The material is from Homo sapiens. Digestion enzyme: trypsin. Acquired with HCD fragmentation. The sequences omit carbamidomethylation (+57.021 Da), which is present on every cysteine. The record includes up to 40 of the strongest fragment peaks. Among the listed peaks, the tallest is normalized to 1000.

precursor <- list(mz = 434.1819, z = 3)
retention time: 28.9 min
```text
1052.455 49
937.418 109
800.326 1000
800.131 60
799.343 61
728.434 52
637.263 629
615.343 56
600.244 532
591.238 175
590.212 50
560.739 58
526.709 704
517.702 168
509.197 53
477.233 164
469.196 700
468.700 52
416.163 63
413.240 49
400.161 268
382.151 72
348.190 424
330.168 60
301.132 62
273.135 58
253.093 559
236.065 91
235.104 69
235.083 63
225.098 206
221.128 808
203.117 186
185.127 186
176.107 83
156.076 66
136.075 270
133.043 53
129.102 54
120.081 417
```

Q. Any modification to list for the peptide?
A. Yes. Mods: a heavy SILAC label on R9.

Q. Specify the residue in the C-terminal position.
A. R, that is, arginine.

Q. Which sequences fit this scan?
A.
  TFDHYCEYR(+10) [near certain]

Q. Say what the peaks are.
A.
ion	m/z
immonium F	120.08
immonium C(cam)	133.04
immonium Y	136.08
y1	185.13
a2	221.13
int(DH-CO)	225.10
int(DH)	253.09
int(HY-CO)	273.14
int(HY)	301.13
y2	348.19
int(FDH)	400.16
y6(2+)	469.20
y3	477.23
y7-H2O(2+)	517.70
y7(2+)	526.71
y8-H2O(2+)	591.24
y8(2+)	600.24
y4	637.26
y5	800.33

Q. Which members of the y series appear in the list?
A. y1, y2, y3, y4, y5, y6, y7 and y8.

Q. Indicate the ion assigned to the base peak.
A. Ion: y5. m/z: 800.326. Corresponds to the last 5 residues (YCEYR), charge 1+.

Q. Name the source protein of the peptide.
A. Cytoplasmic dynein 1 heavy chain 1 (DYNC1H1, Q14204), residues 2634 to 2642.

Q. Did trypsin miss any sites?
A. None present.